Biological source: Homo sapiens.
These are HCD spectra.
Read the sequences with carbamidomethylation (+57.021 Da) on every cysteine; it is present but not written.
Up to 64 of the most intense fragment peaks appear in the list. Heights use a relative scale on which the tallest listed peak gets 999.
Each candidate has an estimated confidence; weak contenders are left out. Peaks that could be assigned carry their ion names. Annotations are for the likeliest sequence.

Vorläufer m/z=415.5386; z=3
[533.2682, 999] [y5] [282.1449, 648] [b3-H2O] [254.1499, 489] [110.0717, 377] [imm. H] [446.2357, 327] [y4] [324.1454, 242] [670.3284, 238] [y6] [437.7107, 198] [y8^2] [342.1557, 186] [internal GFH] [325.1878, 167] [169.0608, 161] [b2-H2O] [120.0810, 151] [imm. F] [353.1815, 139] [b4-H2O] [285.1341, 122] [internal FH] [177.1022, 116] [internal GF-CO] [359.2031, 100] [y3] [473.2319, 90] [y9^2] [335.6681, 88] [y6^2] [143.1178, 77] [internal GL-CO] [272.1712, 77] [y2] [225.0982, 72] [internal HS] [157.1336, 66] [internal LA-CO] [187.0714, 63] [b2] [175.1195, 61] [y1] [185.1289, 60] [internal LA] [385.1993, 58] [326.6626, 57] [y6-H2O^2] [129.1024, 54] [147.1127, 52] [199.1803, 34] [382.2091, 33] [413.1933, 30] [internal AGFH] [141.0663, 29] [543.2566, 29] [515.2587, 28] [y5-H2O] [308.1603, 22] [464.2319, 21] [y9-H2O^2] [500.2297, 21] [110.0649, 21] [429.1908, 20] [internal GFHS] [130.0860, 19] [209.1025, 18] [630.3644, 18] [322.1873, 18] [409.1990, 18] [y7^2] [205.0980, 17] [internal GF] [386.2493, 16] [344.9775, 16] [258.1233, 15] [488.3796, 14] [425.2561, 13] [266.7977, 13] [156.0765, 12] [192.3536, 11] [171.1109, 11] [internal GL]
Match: EGLAGFHSSSPR
Match probability: 99%
Modified residues: none
Formula: C53H81N17O18
Monoisotopic mass: 1243.5945 Da
Precursor mass error: -0.5 ppm
Bonds covered: 10 of 11
Order taken from the database: E1-G2